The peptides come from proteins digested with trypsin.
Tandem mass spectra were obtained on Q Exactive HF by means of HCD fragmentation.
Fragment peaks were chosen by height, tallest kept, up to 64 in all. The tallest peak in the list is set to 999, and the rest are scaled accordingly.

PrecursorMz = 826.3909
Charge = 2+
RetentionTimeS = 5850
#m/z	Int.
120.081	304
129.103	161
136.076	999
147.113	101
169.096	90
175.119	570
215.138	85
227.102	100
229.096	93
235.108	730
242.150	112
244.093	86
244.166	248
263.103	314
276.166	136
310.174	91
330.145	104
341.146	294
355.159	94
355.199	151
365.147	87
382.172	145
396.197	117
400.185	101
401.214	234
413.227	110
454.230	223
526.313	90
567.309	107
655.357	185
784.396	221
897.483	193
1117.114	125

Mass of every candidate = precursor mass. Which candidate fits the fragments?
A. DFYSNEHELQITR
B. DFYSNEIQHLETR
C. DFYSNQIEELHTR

DFYSNQIEELHTR, choice C.

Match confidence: 0.99
Fragment annotation:
ion	m/z
F immonium	120.081
Y immonium	136.076
y1	175.119
a2	235.108
internal-QI	242.150
b2	263.103
y2	276.166
internal-YSN	365.147
y3-NH3	396.197
y3	413.227
y4	526.313
y5	655.357
y6	784.396
y7	897.483